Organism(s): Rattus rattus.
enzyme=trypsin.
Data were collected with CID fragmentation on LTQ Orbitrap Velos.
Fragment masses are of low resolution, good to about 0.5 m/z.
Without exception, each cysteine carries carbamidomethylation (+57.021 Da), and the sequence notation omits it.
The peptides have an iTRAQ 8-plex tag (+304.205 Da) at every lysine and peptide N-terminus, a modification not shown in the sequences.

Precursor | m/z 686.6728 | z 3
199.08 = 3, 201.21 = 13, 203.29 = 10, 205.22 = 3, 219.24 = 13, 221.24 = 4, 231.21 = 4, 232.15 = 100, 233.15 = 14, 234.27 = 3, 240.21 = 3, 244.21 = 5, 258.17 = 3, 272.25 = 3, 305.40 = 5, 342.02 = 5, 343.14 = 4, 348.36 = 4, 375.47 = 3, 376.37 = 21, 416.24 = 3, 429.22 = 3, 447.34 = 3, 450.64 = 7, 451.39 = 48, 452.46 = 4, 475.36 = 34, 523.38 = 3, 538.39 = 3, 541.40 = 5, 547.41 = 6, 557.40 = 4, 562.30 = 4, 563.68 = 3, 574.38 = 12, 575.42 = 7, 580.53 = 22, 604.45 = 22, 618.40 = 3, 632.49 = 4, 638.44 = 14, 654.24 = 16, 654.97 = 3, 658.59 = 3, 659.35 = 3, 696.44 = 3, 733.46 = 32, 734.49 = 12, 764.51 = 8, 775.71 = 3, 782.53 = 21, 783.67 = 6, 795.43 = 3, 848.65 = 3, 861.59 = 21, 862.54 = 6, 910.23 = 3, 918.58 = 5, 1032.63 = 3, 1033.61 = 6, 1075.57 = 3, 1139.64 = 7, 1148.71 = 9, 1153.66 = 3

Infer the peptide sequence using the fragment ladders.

A neutral mass of 2056.997 Da follows from the precursor at m/z 686.6728 with charge 3+.

Stepping through the y ions from the C-terminus, beginning from water plus a proton (19.018):
y1 451.39: +432.37 = K(+304.21)
y2 580.53: +129.14 = E
y4 782.53: +202.00 = a gap consistent with A + M, or D + S, or T + T
MH+ exceeds the last y ion by 1275.47, corresponding to an unresolved gap

b series (read from the N-terminus; start 1.007, a proton):
b1 376.37: +375.36 = A with the terminal +304.21
b2 475.36: +98.99 = V
b3 604.45: +129.09 = E
b4 733.46: +129.01 = E
b5 861.59: +128.13 = Q
b6 918.58: +56.99 = G
b7 1033.61: +115.03 = D
b8 1148.71: +115.10 = D

Across the two ladders, b 1148.71 to the complement of y 782.53: 127.77 = Q

Combined: AVEEQGDDQ[202.00]EK. These steps give only the mass of each gap.

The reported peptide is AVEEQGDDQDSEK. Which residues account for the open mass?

The gap of 202.00 is DS, calculated 202.059.
Its calculated mass is 2057.001 Da, and the precursor gives 2056.997.

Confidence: 99%
Peak annotations: [(451.39, "y(1)"), (580.53, "y(2)"), (782.53, "y(4)"), (376.37, "b(1)"), (475.36, "b(2)"), (604.45, "b(3)"), (733.46, "b(4)"), (861.59, "b(5)"), (918.58, "b(6)"), (1033.61, "b(7)"), (1148.71, "b(8)"), (696.44, "b(10)++"), (764.51, "y(4)-H2O"), (348.36, "a(1)"), (452.46, "y(1) isotope"), (734.49, "b(4) isotope"), (783.67, "y(4) isotope"), (862.54, "b(5) isotope")]